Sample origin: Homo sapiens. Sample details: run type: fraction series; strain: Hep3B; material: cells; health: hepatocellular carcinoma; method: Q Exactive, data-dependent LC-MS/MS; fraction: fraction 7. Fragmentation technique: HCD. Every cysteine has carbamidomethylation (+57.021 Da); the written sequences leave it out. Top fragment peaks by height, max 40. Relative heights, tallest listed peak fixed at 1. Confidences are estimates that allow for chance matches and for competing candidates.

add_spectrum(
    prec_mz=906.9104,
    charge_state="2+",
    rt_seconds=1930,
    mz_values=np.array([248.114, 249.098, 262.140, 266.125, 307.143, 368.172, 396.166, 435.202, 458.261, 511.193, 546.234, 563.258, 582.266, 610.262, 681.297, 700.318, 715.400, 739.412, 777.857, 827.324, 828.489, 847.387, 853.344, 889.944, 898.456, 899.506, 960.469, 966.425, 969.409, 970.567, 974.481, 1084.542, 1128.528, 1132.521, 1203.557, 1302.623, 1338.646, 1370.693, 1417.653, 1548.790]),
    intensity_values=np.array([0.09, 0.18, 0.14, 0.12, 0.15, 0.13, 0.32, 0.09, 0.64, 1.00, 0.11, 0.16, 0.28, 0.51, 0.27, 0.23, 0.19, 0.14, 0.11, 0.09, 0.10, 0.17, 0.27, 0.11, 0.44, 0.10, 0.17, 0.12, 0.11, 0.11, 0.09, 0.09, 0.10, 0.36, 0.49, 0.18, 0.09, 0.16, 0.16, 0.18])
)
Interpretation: (-17.03)-QFHDVAGDIFHQQCK (confidence 0.99)
Modified residues: cyclisation to pyroglutamate on the N-terminus
Molecular formula: C80H113N23O24S
Calculated monoisotopic mass: 1811.8050 Da
Precursor error: +0.7 ppm
Explained intensity: 63%
Bonds covered: 11 of 14
Precursor neutral mass: 1811.806 Da
Residues the ladder does not order: Q1-F2, G7-D8, C14-K15
Peak identities:
266.125  internal HQ
307.143  y2
368.172  a3
396.166  b3
435.202  y3
511.193  b4
546.234  y4-NH3
563.258  y4
582.266  a5
610.262  b5
681.297  b6
700.318  y5
777.857  y13++
847.387  y6
853.344  b8
960.469  y7
966.425  b9
1132.521  y9
1203.557  y10
1302.623  y11
1417.653  y12